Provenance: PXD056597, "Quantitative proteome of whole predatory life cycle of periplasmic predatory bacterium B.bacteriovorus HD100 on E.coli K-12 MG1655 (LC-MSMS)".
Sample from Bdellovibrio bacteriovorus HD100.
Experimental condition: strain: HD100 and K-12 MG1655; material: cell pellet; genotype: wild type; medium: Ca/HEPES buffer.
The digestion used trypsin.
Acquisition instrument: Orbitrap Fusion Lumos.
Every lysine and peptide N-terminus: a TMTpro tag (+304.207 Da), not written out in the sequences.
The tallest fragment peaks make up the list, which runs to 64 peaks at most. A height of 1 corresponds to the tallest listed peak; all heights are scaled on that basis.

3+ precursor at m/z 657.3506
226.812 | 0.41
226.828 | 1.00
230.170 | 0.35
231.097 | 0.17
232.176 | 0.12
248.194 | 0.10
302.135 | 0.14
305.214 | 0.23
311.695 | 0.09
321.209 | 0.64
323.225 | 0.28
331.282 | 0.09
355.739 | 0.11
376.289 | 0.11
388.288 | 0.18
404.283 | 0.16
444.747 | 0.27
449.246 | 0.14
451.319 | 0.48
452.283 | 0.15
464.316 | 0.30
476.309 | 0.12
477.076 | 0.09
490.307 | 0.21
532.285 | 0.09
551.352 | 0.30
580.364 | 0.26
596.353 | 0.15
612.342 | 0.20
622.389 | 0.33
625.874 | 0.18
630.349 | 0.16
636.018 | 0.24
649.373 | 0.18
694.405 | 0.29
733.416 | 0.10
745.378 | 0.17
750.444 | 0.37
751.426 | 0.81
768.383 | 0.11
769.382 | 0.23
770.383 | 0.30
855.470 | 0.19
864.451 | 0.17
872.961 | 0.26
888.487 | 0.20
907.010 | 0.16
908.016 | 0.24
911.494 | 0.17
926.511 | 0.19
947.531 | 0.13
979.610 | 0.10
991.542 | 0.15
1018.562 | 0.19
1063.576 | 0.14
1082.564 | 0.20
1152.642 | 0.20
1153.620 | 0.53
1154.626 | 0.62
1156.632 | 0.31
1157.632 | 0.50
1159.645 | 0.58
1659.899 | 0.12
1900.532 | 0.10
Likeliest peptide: FVAQM[Oxidation]NAHGGGEK
ID confidence: high, 99%
Chemical formula: C73[13C]14H138N20[15N]4O25S
Theoretical neutral mass: 1969.0337 Da
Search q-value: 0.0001
Observed mass: 1969.030 Da
Residues whose order the peaks leave open: M5-A7
Identified fragments: 305.214 = tag ion, 444.747 = y6++, 451.319 = y1+, 452.283 = b1+, 551.352 = b2+, 580.364 = y2+, 622.389 = b3+, 636.018 = precursor-CH4SO+++, 694.405 = y4+, 733.416 = b4-NH3+, 750.444 = b4+, 751.426 = y5+, 888.487 = y6+, 947.531 = b6-CH4SO+, 1018.562 = b7-CH4SO+, 1082.564 = b7+